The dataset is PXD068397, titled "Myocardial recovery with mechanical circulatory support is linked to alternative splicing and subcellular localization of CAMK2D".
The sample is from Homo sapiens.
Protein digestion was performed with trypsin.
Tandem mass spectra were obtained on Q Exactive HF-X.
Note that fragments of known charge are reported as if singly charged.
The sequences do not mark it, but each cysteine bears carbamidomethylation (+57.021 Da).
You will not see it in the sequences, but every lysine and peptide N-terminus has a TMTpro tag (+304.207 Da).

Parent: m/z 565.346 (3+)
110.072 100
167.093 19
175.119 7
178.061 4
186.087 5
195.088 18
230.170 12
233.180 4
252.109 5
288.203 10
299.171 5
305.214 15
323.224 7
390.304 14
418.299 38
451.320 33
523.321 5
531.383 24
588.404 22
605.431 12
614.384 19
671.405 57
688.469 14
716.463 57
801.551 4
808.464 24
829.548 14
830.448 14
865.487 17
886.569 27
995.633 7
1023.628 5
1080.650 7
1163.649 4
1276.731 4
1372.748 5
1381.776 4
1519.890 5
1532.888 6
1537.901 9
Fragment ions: 110.072 is immonium H; 167.093 is internal GH-CO; 186.087 is internal GQ; 195.088 is internal GH; 252.109 is internal GHG; 299.171 is internal LGQ; 305.214 is whole tag; 390.304 is a(1); 418.299 is b(1); 451.320 is y(1); 531.383 is b(2); 588.404 is b(3); 614.384 is y(2); 671.405 is y(3); 688.469 is a(4); 716.463 is b(4); 801.551 is a(5); 808.464 is y(4); 829.548 is b(5); 865.487 is y(5); 886.569 is b(6); 995.633 is a(7); 1023.628 is b(7); 1080.650 is b(8); 1163.649 is y(8); 1276.731 is y(9)
Sequence: ILGQIGHGYK [near certain]
Modified residues: only the fixed ones
Calculated mass: 1693.0172 Da
Share of listed intensity explained: 84%
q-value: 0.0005
Protein: Short/branched chain specific acyl-CoA dehydrogenase, mitochondrial (ACADSB, P45954)
Species: Homo sapiens
Measured neutral mass: 1693.016 Da
Residues whose order the peaks leave open: none